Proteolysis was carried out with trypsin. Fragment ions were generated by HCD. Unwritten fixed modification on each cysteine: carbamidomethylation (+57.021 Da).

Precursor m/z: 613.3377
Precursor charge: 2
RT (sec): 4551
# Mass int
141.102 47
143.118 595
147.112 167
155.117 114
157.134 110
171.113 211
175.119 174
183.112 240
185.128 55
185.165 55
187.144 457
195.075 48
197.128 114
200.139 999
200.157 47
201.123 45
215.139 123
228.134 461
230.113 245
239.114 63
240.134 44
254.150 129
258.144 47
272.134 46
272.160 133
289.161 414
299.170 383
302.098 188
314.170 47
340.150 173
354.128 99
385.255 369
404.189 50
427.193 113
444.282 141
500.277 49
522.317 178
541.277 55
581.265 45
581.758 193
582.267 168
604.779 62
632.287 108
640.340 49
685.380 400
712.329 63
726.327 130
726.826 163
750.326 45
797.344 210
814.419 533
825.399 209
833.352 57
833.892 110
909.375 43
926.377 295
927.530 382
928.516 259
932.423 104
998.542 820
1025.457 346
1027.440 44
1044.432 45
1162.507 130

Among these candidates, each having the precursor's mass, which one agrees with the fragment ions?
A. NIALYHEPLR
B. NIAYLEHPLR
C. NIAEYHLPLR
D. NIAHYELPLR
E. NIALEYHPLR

Selected: E, NIALEYHPLR.

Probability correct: 0.99
Assignments: 175.119: y1; 200.139: a2; 228.134: b2; 299.170: b3; 314.170: internal ALE; 385.255: y3; 522.317: y4; 685.380: y5; 814.419: y6; 998.542: y8
Probable second peptide in the scan: GITISTTHVEYETDNR (3+, m/z 612.63): 171.113: b2; 272.160: b3; 289.161: y2; 404.189: y3; 797.344: y6; 1025.457: y8; 1162.507: y9